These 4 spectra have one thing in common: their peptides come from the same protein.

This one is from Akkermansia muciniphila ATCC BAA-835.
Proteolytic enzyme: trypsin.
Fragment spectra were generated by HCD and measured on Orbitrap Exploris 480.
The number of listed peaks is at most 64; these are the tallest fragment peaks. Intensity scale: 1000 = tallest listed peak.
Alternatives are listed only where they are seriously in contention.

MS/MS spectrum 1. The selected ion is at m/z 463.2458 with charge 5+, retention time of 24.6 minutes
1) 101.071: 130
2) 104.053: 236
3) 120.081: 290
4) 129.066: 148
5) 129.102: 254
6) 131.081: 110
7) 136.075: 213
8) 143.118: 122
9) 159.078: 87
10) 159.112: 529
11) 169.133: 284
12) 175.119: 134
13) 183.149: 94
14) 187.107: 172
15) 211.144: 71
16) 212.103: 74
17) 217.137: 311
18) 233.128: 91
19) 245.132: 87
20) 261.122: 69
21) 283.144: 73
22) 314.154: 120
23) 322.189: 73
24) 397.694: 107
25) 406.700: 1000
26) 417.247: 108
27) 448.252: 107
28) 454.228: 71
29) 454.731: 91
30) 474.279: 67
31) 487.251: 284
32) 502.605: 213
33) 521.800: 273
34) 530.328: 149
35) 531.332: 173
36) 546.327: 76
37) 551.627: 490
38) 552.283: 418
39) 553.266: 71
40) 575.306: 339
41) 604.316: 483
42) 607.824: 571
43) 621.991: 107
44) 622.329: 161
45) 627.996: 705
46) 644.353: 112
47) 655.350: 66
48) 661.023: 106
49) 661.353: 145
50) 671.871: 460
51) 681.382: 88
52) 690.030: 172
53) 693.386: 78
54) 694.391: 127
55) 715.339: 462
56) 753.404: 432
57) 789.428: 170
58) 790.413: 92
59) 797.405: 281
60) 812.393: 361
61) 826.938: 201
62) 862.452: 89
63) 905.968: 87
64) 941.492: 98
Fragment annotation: 175.12 (y1 +R) | 644.35 (y5) | 521.80 (y8++ +KNR) | 607.82 (y10++ +GD) | 671.87 (y11++ +K) | 448.25 (y11+++) | 753.40 (y12++ +Y) | 502.61 (y12+++) | 826.94 (y13++ +F) | 551.63 (y13+++) | 862.45 (y14++ +A) | 575.31 (y14+++) | 905.97 (y15++ +S) | 604.32 (y15+++) | 941.49 (y16++ +A) | 628.00 (y16+++) | 661.02 (y17+++ +V) | 690.03 (y18+++ +S) | 245.13 (b2 +IM) | 314.15 (b3-H2O) | 217.14 (a2) | 131.08 (int AS-CO) | 159.08 (int AS) | 159.11 (int SV-CO) | 187.11 (int SV) | 101.07 (imm Q) | 104.05 (imm M) | 120.08 (imm F) | 136.08 (imm Y) | 661.35 (y17+++ isotope)
Sequence: IMSVASAFYKGDKNRPMLQR (high, 99%)

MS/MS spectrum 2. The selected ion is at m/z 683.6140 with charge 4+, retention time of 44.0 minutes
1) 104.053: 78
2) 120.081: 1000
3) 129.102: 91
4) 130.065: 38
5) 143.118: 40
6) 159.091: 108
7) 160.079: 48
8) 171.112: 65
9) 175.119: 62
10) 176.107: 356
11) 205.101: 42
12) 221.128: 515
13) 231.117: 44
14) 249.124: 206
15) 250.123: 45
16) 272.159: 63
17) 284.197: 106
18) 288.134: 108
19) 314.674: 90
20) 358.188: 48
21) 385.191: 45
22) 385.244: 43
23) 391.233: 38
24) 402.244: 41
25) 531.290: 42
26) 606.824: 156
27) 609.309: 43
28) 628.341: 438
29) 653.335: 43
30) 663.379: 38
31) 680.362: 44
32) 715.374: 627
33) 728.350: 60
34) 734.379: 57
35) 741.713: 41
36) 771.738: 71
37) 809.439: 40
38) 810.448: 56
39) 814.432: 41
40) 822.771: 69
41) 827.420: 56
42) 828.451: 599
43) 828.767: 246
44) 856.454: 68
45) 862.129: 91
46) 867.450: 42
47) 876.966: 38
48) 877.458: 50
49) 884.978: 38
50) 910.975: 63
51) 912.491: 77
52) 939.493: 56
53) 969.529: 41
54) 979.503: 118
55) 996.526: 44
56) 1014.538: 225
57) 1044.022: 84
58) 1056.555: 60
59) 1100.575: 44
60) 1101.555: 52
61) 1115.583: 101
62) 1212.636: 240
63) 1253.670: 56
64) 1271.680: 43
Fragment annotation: 175.12 (y1 +R) | 402.24 (y3 +QV) | 531.29 (y4 +E) | 628.34 (y5 +P) | 314.67 (y5++) | 715.37 (y6 +S) | 358.19 (y6++) | 828.45 (y7 +L) | 1014.54 (y8 +W) | 1115.58 (y9 +T) | 1212.64 (y10 +P) | 606.82 (y10++) | 680.36 (y11++ +F) | 910.98 (y15++) | 979.50 (y16++ +H) | 653.34 (y16+++) | 1044.02 (y17++ +E) | 1100.58 (y18++ +I) | 771.74 (y19+++ +L) | 809.44 (y20+++ +L) | 862.13 (y22+++ +TG) | 249.12 (b2 +FT) | 734.38 (b19+++) | 810.45 (y7-H2O) | 996.53 (y8-H2O) | 231.12 (b2-H2O) | 288.13 (b3-H2O) | 221.13 (a2) | 143.12 (int GL-CO) | 171.11 (int GL) | 272.16 (int TGL) | 284.20 (int GLL) | 385.24 (int TGLL) | 120.08 (imm F) | 159.09 (imm W)
Sequence: FTGLLIEHFEGKFPTWLSPEQVR (high, 99%)

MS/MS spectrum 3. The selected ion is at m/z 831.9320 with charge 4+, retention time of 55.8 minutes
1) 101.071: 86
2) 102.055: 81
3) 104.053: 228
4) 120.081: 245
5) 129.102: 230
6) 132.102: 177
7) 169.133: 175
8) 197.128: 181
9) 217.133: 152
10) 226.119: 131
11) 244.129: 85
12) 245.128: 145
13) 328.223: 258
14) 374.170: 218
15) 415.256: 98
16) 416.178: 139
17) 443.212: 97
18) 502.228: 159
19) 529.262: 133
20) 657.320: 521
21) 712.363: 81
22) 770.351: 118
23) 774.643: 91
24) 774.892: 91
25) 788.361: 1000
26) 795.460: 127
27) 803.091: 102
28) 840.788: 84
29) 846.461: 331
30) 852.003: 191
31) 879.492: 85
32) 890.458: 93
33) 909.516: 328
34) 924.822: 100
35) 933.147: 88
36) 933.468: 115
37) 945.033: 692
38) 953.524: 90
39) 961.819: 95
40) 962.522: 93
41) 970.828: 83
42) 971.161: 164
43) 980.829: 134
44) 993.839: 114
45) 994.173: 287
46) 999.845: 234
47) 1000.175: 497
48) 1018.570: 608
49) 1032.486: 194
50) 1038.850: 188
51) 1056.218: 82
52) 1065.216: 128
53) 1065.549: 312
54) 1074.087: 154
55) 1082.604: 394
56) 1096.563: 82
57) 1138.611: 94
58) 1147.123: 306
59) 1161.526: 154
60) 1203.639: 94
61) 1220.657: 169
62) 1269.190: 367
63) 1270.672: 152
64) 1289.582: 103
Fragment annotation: 132.10 (y1 +I) | 328.22 (y3 +PV) | 415.26 (y4 +S) | 795.46 (y14++) | 852.00 (y15++ +L) | 909.52 (y16++ +D) | 945.03 (y17++ +A) | 1018.57 (y18++ +F) | 1082.60 (y19++ +Q) | 1147.12 (y20++ +E) | 1220.66 (y21++ +F) | 1269.19 (y22++ +P) | 846.46 (y22+++) | 244.13 (b2 +DK) | 416.18 (b4 +GD) | 529.26 (b5 +L) | 657.32 (b7 +GA) | 788.36 (b8 +M) | 443.21 (b9++ +P) | 1032.49 (b10 +F) | 1161.53 (b11 +E) | 1289.58 (b12 +Q) | 970.83 (b26+++) | 999.85 (b27+++ +S) | 1065.22 (b29+++ +PV) | 1074.09 (y19-NH3++) | 1138.61 (y20-NH3++) | 226.12 (b2-H2O) | 770.35 (b8-H2O) | 169.13 (int PV-CO) | 197.13 (int PV) | 217.13 (int PF-CO) | 245.13 (int PF) | 374.17 (int PFE) | 502.23 (int PFEQ) | 101.07 (imm Q) | 102.06 (imm E) | 104.05 (imm M) | 120.08 (imm F) | 971.16 (b26+++ isotope) | 1000.18 (b27+++ isotope) | 1065.55 (b29+++ isotope)
Sequence: DKGDLGAMPFEQFADLVAREIAERHISPVI (high, 99%)

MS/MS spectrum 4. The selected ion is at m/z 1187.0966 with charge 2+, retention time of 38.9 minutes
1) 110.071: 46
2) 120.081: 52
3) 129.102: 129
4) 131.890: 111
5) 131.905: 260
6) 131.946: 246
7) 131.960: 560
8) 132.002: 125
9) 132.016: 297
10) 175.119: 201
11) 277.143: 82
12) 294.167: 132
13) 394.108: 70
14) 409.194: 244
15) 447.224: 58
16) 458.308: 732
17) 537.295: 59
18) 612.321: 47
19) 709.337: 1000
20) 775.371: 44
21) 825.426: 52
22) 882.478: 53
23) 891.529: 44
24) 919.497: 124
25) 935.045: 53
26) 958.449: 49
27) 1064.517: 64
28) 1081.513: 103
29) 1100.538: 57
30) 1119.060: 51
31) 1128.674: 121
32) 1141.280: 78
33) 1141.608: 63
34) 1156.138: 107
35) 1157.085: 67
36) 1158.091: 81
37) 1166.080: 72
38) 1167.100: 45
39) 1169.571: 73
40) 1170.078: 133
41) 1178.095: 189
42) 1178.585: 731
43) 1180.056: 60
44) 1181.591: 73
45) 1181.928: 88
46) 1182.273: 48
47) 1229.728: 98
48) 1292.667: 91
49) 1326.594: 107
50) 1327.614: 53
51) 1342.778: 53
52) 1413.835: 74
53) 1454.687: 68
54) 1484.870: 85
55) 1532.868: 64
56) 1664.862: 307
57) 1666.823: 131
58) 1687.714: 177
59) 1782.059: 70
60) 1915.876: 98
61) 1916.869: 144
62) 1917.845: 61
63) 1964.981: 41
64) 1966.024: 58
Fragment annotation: 175.12 (y1 +R) | 458.31 (y4 +LVA) | 919.50 (y8) | 1292.67 (y11 +PFE) | 1664.86 (y15) | 1964.98 (y18 +KGD) | 294.17 (b2 +HR) | 409.19 (b3 +D) | 537.30 (b4 +K) | 709.34 (b6 +GD) | 1081.51 (b10) | 1178.59 (b11 +P) | 1454.69 (b13 +FE) | 1915.88 (b17) | 958.45 (b17++) | 1064.52 (b19++ +LV) | 277.14 (b2-NH3) | 1178.10 (precursor-H2O++) | 447.22 (int FADL) | 110.07 (imm H) | 120.08 (imm F) | 1916.87 (b17 isotope)
Sequence: HRDKGDLGAMPFEQFADLVAR (high, 99%)

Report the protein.
Threonine--tRNA ligase (thrS, B2UMJ4).

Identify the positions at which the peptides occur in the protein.
IMSVASAFYKGDKNRPMLQR (158-177), FTGLLIEHFEGKFPTWLSPEQVR (510-532), HRDKGDLGAMPFEQFADLVAR (599-619), DKGDLGAMPFEQFADLVAREIAERHISPVI (601-630).

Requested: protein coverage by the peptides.
75/630 residues (12%).